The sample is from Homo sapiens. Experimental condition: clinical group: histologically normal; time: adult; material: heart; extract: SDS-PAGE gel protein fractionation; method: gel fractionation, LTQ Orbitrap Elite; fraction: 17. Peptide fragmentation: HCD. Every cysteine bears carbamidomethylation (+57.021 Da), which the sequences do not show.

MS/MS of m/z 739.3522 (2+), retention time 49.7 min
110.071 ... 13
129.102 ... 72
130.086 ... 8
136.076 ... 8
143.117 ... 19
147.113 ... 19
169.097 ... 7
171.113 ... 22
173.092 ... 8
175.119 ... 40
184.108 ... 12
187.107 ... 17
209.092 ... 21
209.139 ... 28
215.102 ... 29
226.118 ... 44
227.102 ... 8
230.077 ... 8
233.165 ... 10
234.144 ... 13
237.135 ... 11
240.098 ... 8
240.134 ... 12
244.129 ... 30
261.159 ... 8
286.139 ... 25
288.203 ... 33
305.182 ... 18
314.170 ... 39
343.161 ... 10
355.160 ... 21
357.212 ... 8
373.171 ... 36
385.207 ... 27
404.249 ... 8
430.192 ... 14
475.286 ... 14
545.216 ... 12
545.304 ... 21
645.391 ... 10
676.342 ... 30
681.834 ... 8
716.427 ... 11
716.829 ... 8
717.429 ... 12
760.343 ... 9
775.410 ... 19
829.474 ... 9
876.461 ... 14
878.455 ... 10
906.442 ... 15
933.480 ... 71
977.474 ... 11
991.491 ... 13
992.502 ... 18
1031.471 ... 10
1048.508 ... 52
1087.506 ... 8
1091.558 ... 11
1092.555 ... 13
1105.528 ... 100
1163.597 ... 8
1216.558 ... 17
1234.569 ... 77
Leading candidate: DKEGN[+0.9840]GTVMGAELR (about even) or DKEGN[+0.9840]GTVMGAEIR (about even)
I/L variants: identical fragment masses.
Observed mass: 1476.690 Da
Fragment ions, taking the likeliest candidate:
| m/z | ion |
|---|---|
| 175.119 | y1 |
| 226.118 | b2-H2O |
| 227.102 | b2-NH3 |
| 230.077 | GN[+0.9840]G internal |
| 244.129 | b2 |
| 288.203 | y2 |
| 314.170 | AEL internal |
| 355.160 | b3-H2O |
| 373.171 | b3 |
| 430.192 | b4 |
| 545.216 | b5 |
| 545.304 | y5 |
| 676.342 | y6 |
| 681.834 | y13 2+ |
| 775.410 | y7 |
| 876.461 | y8 |
| 933.480 | y9 |
| 1031.471 | y10-NH3 |
| 1048.508 | y10 |
| 1105.528 | y11 |
| 1216.558 | y12-H2O |
| 1234.569 | y12 |